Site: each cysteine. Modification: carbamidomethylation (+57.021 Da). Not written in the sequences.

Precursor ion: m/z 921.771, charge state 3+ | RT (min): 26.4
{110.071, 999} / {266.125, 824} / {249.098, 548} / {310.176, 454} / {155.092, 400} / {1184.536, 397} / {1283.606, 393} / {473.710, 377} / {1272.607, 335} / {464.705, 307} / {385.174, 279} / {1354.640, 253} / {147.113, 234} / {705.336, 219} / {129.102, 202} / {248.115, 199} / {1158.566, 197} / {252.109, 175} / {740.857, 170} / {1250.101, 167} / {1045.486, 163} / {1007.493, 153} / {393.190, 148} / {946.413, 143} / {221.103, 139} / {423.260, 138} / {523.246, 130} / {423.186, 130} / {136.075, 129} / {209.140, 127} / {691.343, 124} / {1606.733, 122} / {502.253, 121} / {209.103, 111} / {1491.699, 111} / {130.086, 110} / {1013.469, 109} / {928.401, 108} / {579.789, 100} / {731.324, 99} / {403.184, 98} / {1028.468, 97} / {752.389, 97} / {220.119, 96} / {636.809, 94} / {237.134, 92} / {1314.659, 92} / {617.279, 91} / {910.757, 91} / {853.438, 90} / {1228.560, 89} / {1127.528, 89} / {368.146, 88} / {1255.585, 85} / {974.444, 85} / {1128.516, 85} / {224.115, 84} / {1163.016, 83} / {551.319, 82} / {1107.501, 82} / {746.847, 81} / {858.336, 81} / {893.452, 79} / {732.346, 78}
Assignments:
  147.113 y1 +K
  310.176 y2 +Y
  423.260 y3 +L
  551.319 y4 +Q
  752.389 y6 +SN
  853.438 y7 +T
  1013.469 y8 +C
  1184.536 y10 +GN
  1283.606 y11 +V
  1354.640 y12 +A
  1491.699 y13 +H
  266.125 b2 +HQ
  403.184 b3 +H
  502.253 b4 +V
  617.279 b5 +D
  731.324 b6 +N
  423.186 b7²⁺ +N
  946.413 b8 +T
  473.710 b8²⁺
  1045.486 b9 +V
  523.246 b9²⁺
  1158.566 b10 +I
  579.789 b10²⁺
  1272.607 b11 +N
  636.809 b11²⁺
  705.336 b12²⁺ +H
  740.857 b13²⁺ +A
  129.102 y1-H2O
  130.086 y1-NH3
  248.115 b2-H2O
  249.098 b2-NH3
  385.174 b3-H2O
  928.401 b8-H2O
  464.705 b8-H2O²⁺
  1255.585 b11-NH3
  732.346 b13-NH3²⁺
  209.103 internal HA
  209.140 internal HV-CO
  224.115 internal NH-CO
  237.134 internal HV
  252.109 internal NH
  110.071 immonium H
  136.075 immonium Y
Top candidate: HQHVDNNTVINHAVGNCTSNQLYK
Conf.: 0.99
Modified residues: only the fixed ones; Theoretical neutral mass: 2762.2943 Da; Matched intensity: 79%; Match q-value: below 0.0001

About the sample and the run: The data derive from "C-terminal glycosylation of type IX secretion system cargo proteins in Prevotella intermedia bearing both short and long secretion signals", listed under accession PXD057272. This one is from Prevotella intermedia ATCC 25611 = DSM 20706. The study characterises C-terminal glycosylation and signal cleavage of type IX secretion system cargo proteins in Prevotella intermedia, which carry short or long C-terminal signal domains. Membrane and outer membrane vesicle fractions were partially deglycosylated, separated by SDS-PAGE into gel segments and analysed by LC-MS/MS; culture fluid proteins below 10 kDa were analysed to locate cleavage sites. Recorded for this sample: strain: ATCC 25611; medium: brain-heart infusion and tryptic soy broth with hemin, vitamin K and cysteine; time: 24 h growth. Digest: trypsin. The mass spectrometer was Orbitrap Fusion Lumos.